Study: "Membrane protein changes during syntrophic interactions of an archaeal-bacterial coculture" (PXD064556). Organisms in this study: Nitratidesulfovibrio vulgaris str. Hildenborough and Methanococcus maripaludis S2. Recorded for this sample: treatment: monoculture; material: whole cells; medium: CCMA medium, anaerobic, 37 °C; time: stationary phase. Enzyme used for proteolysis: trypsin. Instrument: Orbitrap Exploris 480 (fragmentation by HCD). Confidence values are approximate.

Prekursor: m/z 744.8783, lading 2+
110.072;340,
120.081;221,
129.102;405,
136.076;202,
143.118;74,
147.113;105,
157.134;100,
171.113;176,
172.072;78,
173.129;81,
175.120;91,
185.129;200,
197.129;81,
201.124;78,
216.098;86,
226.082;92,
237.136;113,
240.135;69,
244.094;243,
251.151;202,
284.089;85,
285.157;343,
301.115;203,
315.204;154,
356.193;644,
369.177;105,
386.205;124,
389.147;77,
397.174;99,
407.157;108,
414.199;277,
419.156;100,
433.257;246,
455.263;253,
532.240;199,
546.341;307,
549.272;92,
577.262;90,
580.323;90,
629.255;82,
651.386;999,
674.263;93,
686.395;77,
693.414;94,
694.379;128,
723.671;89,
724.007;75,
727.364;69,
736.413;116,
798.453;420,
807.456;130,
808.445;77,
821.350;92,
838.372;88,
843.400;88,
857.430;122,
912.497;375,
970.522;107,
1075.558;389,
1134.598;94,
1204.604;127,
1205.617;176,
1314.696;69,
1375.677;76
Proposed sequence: LGNEYNFPVVHLS (99%)
Modifications: none
Chemical formula: C69H101N17O20
Calculated mass: 1487.7409 Da
Intensity explained: 70%
Cleavages seen: 9 of 12
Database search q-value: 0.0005
Organism: Methanococcus maripaludis
Termini: one end was not made by the enzyme
Residues whose order the peaks leave open: P8-V9, H11-S13
Annotated peaks:
110.072;340 (Imm-H),
120.081;221 (Imm-F),
129.102;405 (unassigned),
136.076;202 (Imm-Y),
143.118;74 (a2),
147.113;105 (unassigned),
157.134;100 (unassigned),
171.113;176 (b2),
172.072;78 (GN internal),
173.129;81 (unassigned),
175.120;91 (unassigned),
185.129;200 (unassigned),
197.129;81 (PV internal),
201.124;78 (y2-H2O),
216.098;86 (NE-CO internal),
226.082;92 (NE-H2O internal),
237.136;113 (VH internal),
240.135;69 (unassigned),
244.094;243 (NE internal),
251.151;202 (HL internal),
284.089;85 (unassigned),
285.157;343 (b3),
301.115;203 (GNE internal),
315.204;154 (unassigned),
356.193;644 (y3),
369.177;105 (unassigned),
386.205;124 (a4),
389.147;77 (NEY-H2O internal),
397.174;99 (b4-NH3),
407.157;108 (NEY internal),
414.199;277 (b4),
419.156;100 (unassigned),
433.257;246 (PVVH internal),
455.263;253 (y4),
532.240;199 (unassigned),
546.341;307 (PVVHL internal),
549.272;92 (a5),
577.262;90 (b5),
580.323;90 (unassigned),
629.255;82 (unassigned),
651.386;999 (y6),
674.263;93 (unassigned),
686.395;77 (unassigned),
693.414;94 (unassigned),
694.379;128 (unassigned),
723.671;89 (unassigned),
724.007;75 (unassigned),
727.364;69 (unassigned),
736.413;116 (unassigned),
798.453;420 (y7),
807.456;130 (unassigned),
808.445;77 (unassigned),
821.350;92 (b7-NH3),
838.372;88 (b7),
843.400;88 (unassigned),
857.430;122 (unassigned),
912.497;375 (y8),
970.522;107 (unassigned),
1075.558;389 (y9),
1134.598;94 (unassigned),
1204.604;127 (y10),
1205.617;176 (y10 13C),
1314.696;69 (unassigned),
1375.677;76 (y12)